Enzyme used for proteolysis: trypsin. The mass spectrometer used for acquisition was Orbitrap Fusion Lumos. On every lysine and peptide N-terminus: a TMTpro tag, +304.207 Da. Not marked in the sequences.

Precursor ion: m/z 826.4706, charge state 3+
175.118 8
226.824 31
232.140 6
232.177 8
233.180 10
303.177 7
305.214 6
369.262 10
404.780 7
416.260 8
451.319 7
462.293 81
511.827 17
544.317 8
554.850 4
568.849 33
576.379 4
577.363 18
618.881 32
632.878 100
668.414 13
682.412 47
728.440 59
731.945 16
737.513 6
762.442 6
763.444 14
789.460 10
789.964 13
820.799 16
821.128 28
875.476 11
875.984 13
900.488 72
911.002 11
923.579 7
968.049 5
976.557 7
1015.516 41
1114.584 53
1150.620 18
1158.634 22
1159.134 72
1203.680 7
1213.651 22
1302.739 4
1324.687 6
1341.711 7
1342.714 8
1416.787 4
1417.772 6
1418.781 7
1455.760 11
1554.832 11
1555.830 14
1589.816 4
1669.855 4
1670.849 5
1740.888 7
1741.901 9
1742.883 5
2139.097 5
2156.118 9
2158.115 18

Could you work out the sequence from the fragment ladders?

Taking the precursor at m/z 826.4706 with its charge of 3+, we get a neutral mass of 2476.390 Da.

From the C-terminus, the y series, with water plus one proton (19.018) as its origin:
y1 175.118: +156.100 = R
y2 232.140: +57.022 = G
y3 303.177: +71.037 = A
y4 416.260: +113.083 = L/I
y5 544.317: +128.057 = Q
y7 728.440: +184.123 = possibly A + L/I
y9 900.488: +172.048 = possibly D + G
y10 1015.516: +115.028 = D
y11 1114.584: +99.068 = V
y12 1213.651: +99.067 = V
y13 1341.711: +128.060 = Q
y14 1455.760: +114.049 = N
y15 1554.832: +99.072 = V
y16 1669.855: +115.023 = D
y17 1740.888: +71.033 = A
Delta mass, final y ion to intact peptide (MH+): 736.51 = K(+304.21) with the terminal +304.21

The b series goes from the N-terminus, and its starting value is a proton (1.007):
b1 737.513: +736.506 = K(+304.21) with the terminal +304.21
b? 923.579: +186.066 = possibly W, or A + D, or E + G

Sequence with mass gaps: KADVNQVVD[172.048][184.123]QLAGR. Any L could be I.

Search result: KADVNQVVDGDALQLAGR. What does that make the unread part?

172.048 Da is GD, whose residues add up to 172.048.
184.123 Da is AL, whose residues add up to 184.121.
The whole peptide comes to 2476.389 Da, against 2476.390 measured.

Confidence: near certain, 99%
Ion assignments: 632.88 [b6^2+], 462.29 [b3^2+], 900.49 [y9], 728.44 [y7], 1114.58 [y11], 682.41 [b7^2+], 1015.52 [y10], 568.85 [b5^2+], 821.13 [precursor-17^3+ 13C], 1213.65 [y12], 511.83 [b4^2+], 731.95 [b8^2+], 820.80 [precursor-17^3+], 1555.83 [y15 13C], 875.98 [b11^2+ 13C], 789.96 [b9^2+ 13C], 875.48 [b11^2+], 1554.83 [y15], 911.00 [b12^2+], 1455.76 [y14], 789.46 [b9^2+], 369.26 [b1^2+], 1741.90 [y17 13C], 544.32 [y5], 416.26 [y4], 1342.71 [y13 13C], 175.12 [y1], 303.18 [y3], 1740.89 [y17], 1341.71 [y13], 923.58 [b3], 404.78 [b2^2+], 232.14 [y2], 1324.69 [y13-17], 305.21 [tag ion], 737.51 [b1], 1670.85 [y16 13C], 1669.86 [y16]